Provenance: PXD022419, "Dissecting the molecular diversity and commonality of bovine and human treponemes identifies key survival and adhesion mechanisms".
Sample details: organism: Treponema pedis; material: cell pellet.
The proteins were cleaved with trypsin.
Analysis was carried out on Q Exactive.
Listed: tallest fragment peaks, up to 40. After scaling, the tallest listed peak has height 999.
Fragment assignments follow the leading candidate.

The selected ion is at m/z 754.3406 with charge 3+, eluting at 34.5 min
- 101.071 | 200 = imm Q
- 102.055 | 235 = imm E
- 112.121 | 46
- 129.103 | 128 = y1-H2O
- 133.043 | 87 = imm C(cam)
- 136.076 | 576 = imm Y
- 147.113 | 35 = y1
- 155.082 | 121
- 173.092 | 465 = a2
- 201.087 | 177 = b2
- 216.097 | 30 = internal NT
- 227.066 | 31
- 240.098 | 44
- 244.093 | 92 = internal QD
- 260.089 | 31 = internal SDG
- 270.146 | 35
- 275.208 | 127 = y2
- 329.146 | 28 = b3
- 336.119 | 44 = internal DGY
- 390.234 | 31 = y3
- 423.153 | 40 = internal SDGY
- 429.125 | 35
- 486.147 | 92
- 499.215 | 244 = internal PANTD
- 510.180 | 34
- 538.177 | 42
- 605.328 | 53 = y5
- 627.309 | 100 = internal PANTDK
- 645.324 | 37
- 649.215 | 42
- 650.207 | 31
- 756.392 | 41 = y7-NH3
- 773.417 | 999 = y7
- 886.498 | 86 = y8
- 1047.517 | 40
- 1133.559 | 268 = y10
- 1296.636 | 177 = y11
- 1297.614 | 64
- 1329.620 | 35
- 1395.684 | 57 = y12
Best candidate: AEQDSDGYVYSC[Carbamidomethyl]LPANTDKK 99%
Molecular formula: C95H145N25O37S
Share of listed intensity explained: 86%
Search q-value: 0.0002
Protein: Peptidase T (pepT, S5ZNZ6)
Neutral mass: 2260.000 Da
Residues whose order the peaks leave open: A1-E2, D4-Y8, S11-C12, P14-A15, N16-T17